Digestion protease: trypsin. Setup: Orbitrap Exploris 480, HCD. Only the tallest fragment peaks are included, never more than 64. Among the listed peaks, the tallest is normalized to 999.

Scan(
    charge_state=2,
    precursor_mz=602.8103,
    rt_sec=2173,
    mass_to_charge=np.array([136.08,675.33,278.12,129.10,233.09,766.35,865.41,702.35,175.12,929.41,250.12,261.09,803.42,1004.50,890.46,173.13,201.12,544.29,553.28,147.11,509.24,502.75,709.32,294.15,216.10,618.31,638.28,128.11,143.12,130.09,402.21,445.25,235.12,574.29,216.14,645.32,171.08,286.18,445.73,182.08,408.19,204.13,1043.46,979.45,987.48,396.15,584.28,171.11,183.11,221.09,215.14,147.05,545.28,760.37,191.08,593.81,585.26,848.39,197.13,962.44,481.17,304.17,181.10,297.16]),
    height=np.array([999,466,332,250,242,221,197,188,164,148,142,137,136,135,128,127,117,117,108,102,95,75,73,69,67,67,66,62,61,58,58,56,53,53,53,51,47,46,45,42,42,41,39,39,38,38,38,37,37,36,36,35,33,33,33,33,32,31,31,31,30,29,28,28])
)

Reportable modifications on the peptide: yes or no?
No, none to report.

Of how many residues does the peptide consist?
Residue count: 11.

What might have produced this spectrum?
VTNSKGGAWER
Assignment confidence: very strong
Also possible: nothing close

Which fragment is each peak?
173.13 a_2; 175.12 y_1; 183.11 b_2-H2O; 201.12 b_2; 297.16 b_3-H2O; 304.17 y_2; 402.21 y_7^2; 445.73 y_8^2; 502.75 y_9^2; 553.28 y_10^2; 593.81 precursor-H2O^2; 618.31 y_5; 675.33 y_6; 803.42 y_7; 890.46 y_8; 987.48 y_9-NH3; 1004.50 y_9

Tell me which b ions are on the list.
b2.

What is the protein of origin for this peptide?
Vitellogenin (VG, Q27309), residues 815 to 825; the same sequence is also encoded elsewhere (other genes: 1).

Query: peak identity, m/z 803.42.
m/z 803.42 is labelled y_7, which refers to the last 7 residues (KGGAWER), charge 1+.

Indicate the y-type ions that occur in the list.
y1, y2, y5, y6, y7, y8, y9 and y10.